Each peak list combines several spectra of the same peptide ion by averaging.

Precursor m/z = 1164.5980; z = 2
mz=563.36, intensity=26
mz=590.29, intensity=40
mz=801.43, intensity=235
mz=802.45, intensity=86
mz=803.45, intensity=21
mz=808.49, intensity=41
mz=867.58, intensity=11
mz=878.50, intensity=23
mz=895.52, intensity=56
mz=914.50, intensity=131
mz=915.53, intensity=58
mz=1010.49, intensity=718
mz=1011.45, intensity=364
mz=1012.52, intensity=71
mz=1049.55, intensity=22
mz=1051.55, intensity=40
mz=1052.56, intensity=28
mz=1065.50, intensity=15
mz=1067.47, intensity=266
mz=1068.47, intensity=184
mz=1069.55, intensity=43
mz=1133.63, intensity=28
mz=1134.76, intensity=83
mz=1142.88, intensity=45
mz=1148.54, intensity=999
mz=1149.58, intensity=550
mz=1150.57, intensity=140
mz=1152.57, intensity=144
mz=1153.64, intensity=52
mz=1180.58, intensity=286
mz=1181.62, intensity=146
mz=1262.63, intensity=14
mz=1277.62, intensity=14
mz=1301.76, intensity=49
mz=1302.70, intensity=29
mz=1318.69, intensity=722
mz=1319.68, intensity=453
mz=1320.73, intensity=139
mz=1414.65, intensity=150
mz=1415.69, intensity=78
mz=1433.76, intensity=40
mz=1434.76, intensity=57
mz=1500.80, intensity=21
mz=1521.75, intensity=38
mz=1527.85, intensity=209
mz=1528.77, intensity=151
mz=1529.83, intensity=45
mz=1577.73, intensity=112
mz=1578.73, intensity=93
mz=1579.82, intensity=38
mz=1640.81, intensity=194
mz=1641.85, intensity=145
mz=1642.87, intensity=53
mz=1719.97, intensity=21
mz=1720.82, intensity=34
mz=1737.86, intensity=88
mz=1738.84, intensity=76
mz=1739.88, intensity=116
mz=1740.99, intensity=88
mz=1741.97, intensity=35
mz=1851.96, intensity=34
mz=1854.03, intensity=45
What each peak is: 563.36 -> a4; 801.43 -> y7; 802.45 -> y7 M+1; 808.49 -> b6; 895.52 -> b7; 914.50 -> y8; 915.53 -> y8 M+1; 1010.49 -> b8; 1011.45 -> b8 M+1; 1049.55 -> b9-H2O; 1051.55 -> y9; 1052.56 -> y9 M+1; 1067.47 -> b9; 1068.47 -> b9 M+1; 1148.54 -> y10; 1149.58 -> y10 M+1; 1152.57 -> a10; 1180.58 -> b10; 1181.62 -> b10 M+1; 1277.62 -> b11; 1301.76 -> y12-NH3; 1302.70 -> y12-NH3 M+1; 1318.69 -> y12; 1319.68 -> y12 M+1; 1414.65 -> b12; 1433.76 -> y13; 1527.85 -> b13; 1528.77 -> b13 M+1; 1577.73 -> y15; 1578.73 -> y15 M+1; 1640.81 -> b14; 1641.85 -> b14 M+1; 1720.82 -> y16-NH3; 1737.86 -> y16; 1738.84 -> y16 M+1; 1739.88 -> b15; 1740.99 -> b15 M+1; 1854.03 -> b16
Likeliest peptide: (+144.10)-YGLLC(+57.02)GSDGLPHLIVNGDQR (0.99)
PTMs: an iTRAQ 4-plex tag on the N-terminus and carbamidomethylation on C5; Molecular formula: C98[13C]3H162N29[15N]O31S; Share of listed intensity explained: 86%; Backbone bonds with an ion: 13 of 19; Source protein: Photosystem I reaction center subunit III, chloroplastic (PSAF, Q9SHE8); Species: Arabidopsis thaliana; Order not shown by the fragments: Y1-L4, G17-R20

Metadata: The sample under study is from Arabidopsis thaliana. The fragmentation method was CID. Fragment m/z values are accurate only to about 0.5.